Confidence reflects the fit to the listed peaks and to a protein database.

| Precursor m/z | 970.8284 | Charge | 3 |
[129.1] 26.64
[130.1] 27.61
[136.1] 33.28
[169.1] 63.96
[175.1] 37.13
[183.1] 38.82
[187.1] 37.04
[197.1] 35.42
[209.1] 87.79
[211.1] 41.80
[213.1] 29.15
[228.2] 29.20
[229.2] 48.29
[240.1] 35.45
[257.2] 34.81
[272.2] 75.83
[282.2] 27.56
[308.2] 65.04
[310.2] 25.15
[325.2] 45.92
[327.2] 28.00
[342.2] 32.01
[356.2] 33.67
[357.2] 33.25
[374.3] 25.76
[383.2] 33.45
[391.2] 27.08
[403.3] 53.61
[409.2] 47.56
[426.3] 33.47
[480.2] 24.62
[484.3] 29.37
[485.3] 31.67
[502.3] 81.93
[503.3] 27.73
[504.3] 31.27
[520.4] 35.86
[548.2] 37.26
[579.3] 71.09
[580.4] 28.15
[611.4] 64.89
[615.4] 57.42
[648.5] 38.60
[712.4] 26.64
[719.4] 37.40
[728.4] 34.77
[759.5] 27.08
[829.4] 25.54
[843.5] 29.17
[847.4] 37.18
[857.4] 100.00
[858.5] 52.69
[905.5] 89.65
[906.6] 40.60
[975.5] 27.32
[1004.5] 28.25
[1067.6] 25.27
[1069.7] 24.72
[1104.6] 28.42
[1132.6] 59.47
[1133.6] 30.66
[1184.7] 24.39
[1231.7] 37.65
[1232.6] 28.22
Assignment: unknown
Observed mass: 2909.463 Da

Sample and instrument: Source organism: Mus musculus. Analysis was carried out on Orbitrap Fusion Lumos. Fragment masses are of low resolution, good to about 0.5 m/z.